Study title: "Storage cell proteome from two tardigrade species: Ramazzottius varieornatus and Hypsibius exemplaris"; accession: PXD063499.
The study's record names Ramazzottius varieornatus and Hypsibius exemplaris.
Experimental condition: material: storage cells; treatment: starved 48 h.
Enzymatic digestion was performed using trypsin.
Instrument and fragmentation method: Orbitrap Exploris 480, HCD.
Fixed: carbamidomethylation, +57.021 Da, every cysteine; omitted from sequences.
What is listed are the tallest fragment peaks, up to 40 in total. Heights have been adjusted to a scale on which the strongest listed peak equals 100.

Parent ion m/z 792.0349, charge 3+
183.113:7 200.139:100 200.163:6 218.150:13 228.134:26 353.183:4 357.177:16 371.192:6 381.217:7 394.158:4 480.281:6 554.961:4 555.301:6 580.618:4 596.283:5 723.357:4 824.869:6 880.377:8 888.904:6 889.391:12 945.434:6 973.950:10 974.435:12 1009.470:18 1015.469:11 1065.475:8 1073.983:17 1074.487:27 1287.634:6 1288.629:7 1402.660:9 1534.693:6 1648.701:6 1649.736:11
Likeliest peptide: NIEAGIQDMDSGKYEQDVYAK 99%
Mods: none; Elemental formula: C101H156N26O38S; Precursor mass error: +1.4 ppm; Cleavages seen: 13 of 20; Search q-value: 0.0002; From protein: Alpha-2-macroglobulin receptor-associated protein (RvY_08827-1, A0A1D1VBV2); Location: 315-335
Annotated peaks:
- 218.150: y2
- 381.217: y3
- 480.281: y4
- 723.357: y6
- 1015.469: y8
- 1287.634: y11
- 1402.660: y12
- 1648.701: y14
- 824.869: y14 2+
- 888.904: y15 2+
- 945.434: y16 2+
- 973.950: y17 2+
- 1009.470: y18 2+
- 1073.983: y19 2+
- 228.134: b2
- 357.177: b3
- 353.183: y6-H2O 2+
- 880.377: y15-NH3 2+
- 1065.475: y19-NH3 2+
- 200.139: a2
- 371.192: int. IEAG
- 1074.487: y19 2+ 13C
- 1288.629: y11 13C